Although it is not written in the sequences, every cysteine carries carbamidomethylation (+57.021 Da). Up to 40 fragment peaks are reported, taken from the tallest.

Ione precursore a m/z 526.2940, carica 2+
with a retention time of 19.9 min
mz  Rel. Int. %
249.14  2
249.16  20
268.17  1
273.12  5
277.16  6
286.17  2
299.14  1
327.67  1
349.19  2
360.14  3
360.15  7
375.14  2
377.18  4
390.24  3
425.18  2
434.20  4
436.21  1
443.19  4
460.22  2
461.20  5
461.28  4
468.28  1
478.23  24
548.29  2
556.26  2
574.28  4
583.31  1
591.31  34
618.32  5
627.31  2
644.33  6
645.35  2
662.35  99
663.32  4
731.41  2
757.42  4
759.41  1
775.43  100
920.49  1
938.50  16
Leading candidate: LYIAITSDR (confident, 99%)
PTMs: none
Intensity explained: 86%
Bond coverage: 6 of 8
Stretches of unproven order: S7-R9
Fragment matches:
* 775.43 = y(7)
* 662.35 = y(6)
* 591.31 = y(5)
* 478.23 = y(4)
* 249.16 = a(2)
* 938.50 = y(8)
* 360.15 = y(3)-17
* 277.16 = b(2)
* 461.20 = y(4)-17
* 273.12 = y(2)-17
* 574.28 = y(5)-17
* 461.28 = b(4)
* 757.42 = y(7)-18
* 377.18 = y(3)
* 390.24 = b(3)
* 460.22 = y(4)-18
* 920.49 = y(8)-18

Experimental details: Enzymatic digestion was performed using trypsin. The mass spectrometer was timsTOF Pro.